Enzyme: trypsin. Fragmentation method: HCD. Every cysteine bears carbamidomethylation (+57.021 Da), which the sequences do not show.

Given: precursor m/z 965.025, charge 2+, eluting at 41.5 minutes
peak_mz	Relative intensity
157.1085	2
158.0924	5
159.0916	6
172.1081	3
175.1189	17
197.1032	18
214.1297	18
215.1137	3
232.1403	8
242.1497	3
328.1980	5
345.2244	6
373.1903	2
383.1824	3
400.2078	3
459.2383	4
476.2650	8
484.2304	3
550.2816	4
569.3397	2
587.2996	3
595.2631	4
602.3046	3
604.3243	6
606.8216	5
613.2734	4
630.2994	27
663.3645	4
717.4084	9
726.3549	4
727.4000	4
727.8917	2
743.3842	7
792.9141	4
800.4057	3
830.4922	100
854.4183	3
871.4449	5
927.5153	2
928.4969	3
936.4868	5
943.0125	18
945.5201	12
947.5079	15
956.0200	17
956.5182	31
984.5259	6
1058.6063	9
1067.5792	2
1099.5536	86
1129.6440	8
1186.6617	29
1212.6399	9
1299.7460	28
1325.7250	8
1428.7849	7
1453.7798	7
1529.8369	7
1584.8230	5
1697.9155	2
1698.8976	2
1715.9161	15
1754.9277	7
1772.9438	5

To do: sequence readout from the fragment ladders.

Charge 2+ and m/z 965.025 put the neutral mass of the precursor at 1928.035 Da.

With water plus a proton (19.018) as the starting point, the y ladder from the C-terminus reads:
y1 175.1189: +156.1011 = R
y2 232.1403: +57.0214 = G
y3 345.2244: +113.0841 = L/I
y4 476.2650: +131.0406 = M
y5 604.3243: +128.0593 = Q
y6 717.4084: +113.0841 = L/I
y7 830.4922: +113.0838 = L/I
y8 945.5201: +115.0279 = D
y9 1058.6063: +113.0862 = L/I
y10 1129.6440: +71.0377 = A
y11 1186.6617: +57.0177 = G
y12 1299.7460: +113.0843 = L/I
y13 1428.7849: +129.0389 = E
y14 1529.8369: +101.0520 = T
y15 1715.9161: +186.0792 = W
From the end of the y ladder to the whole peptide (MH+): 213.13 = maybe G + R, or N + V; order not shown

b ladder (N-terminus first), start = proton (1.007):
b2 214.1297: +213.1224 = maybe G + R, or N + V; order not shown
b3 400.2078: +186.0781 = W
b5 630.2994: +230.0916 = maybe E + T, or M + V; order not shown
b6 743.3842: +113.0848 = L/I
b7 800.4057: +57.0215 = G
b8 871.4449: +71.0392 = A
b9 984.5259: +113.0810 = L/I
b10 1099.5536: +115.0277 = D
b11 1212.6399: +113.0863 = L/I
b12 1325.7250: +113.0851 = L/I
b13 1453.7798: +128.0548 = Q
b14 1584.8230: +131.0432 = M
b15 1697.9155: +113.0925 = L/I
b16 1754.9277: +57.0122 = G
From the end of the b ladder to the whole peptide (MH+, less water): 156.10 = R

These singly charged ions give only part of the sequence: [213.1224]WTELGALDLLQMLGR. L is written for L/I.

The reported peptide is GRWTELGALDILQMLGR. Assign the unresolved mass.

Gap 213.1224 -> GR (213.123)
Peptide mass: 1928.030 Da (calculated).

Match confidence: firm, 99%
Peak labels:
  175.12 y1
  232.14 y2
  345.22 y3
  476.27 y4
  604.32 y5
  717.41 y6
  830.49 y7
  945.52 y8
  1058.61 y9
  1129.64 y10
  1186.66 y11
  1299.75 y12
  1428.78 y13
  1529.84 y14
  1715.92 y15
  214.13 b2
  400.21 b3
  630.30 b5
  743.38 b6
  800.41 b7
  871.44 b8
  984.53 b9
  1099.55 b10
  550.28 b10++
  1212.64 b11
  606.82 b11++
  1325.73 b12
  663.36 b12++
  1453.78 b13
  727.40 b13++
  1584.82 b14
  792.91 b14++
  1697.92 b15
  1754.93 b16
  157.11 y1-H2O
  158.09 y1-NH3
  215.11 y2-NH3
  328.20 y3-NH3
  459.24 y4-NH3
  587.30 y5-NH3
  927.52 y8-H2O
  928.50 y8-NH3
  1698.90 y15-NH3
  197.10 b2-NH3
  383.18 b3-NH3
  484.23 b4-NH3
  613.27 b5-NH3
  726.35 b6-NH3
  854.42 b8-NH3
  602.30 a5
  956.02 precursor-H2O++
  956.52 precursor-NH3++
  242.15 internal LQ
  373.19 internal LQM
  159.09 immonium W